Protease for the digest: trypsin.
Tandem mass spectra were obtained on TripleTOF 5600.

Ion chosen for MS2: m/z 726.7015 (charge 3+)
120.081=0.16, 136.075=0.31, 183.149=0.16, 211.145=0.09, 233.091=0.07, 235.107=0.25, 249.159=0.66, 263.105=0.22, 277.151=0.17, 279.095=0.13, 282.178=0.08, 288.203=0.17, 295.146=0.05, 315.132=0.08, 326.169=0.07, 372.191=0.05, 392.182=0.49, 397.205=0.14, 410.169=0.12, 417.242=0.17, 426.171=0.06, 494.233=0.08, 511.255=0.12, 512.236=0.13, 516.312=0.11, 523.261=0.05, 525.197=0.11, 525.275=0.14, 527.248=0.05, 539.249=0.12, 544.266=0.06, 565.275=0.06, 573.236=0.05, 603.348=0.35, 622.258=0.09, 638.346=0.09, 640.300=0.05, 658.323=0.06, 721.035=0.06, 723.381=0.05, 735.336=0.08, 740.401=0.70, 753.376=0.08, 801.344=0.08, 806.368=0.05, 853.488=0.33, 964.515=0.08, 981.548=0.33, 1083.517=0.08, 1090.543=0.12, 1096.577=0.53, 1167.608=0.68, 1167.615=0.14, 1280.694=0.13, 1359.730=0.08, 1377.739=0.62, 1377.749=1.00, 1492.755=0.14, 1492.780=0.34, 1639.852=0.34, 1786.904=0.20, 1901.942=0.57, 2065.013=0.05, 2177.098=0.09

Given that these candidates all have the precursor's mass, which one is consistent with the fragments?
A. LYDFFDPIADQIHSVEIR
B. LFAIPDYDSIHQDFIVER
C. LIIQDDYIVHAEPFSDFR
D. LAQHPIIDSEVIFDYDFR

(A)
Series b and y, matched ions: 20 for A, 2 for B, 1 for C and 1 for D.

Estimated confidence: firm
Annotated peaks:
288.203	y2
417.242	y3
516.312	y4
603.348	y5
740.401	y6
853.488	y7
981.548	y8
1096.577	y9
1167.615	y10
1280.694	y11
1377.749	y12
1492.780	y13
1639.852	y14
1786.904	y15
1901.942	y16
2065.013	y17
277.151	b2
392.182	b3
539.249	b4
801.344	b6
723.381	y6-NH3
964.515	y8-NH3
1359.730	y12-H2O
249.159	a2
511.255	a4
721.035	precursor-NH3³⁺
183.149	internal PI-CO
211.145	internal PI
295.146	internal FF
315.132	internal ADQ
326.169	internal DPI
410.169	internal DFF
494.233	internal DQIH
525.197	internal DFFD
573.236	internal YDFF
638.346	internal PIADQI
120.081	imm(F)
136.075	imm(Y)